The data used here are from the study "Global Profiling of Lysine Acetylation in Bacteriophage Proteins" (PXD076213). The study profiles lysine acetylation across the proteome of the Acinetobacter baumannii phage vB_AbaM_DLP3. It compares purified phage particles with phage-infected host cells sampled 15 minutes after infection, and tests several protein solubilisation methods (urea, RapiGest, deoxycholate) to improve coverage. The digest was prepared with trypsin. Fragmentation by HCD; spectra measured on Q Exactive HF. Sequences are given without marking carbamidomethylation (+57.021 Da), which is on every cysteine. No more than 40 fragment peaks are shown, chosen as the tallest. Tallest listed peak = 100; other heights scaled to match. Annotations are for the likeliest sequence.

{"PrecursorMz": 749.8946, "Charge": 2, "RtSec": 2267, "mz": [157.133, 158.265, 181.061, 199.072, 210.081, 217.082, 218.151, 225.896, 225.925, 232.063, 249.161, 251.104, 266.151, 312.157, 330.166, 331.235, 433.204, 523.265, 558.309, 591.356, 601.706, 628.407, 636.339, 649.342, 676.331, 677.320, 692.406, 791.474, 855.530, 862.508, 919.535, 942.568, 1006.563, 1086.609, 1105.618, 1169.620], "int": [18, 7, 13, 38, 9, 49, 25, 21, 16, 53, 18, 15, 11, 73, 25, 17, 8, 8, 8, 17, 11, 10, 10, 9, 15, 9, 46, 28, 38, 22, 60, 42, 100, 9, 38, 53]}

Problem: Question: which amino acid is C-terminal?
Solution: Lysine, written K.

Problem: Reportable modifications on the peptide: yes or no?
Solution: Reportable modification: yes; oxidation on M10.

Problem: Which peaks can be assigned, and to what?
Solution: y2 = 218.15; y3 = 331.24; y5 = 591.36; y6 = 692.41; y7 = 791.47; y8 = 862.51; y9 = 919.54; y10 = 1006.56; y11 = 1169.62; b2 = 217.08; b3 = 330.17; y6-CH4SO = 628.41; y9-CH4SO = 855.53; y10-CH4SO = 942.57; b2-H2O = 199.07; b3-H2O = 312.16; int(YS) = 251.10

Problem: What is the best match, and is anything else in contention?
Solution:
  ESIYSGAVTM[Oxidation]LIAK (99%)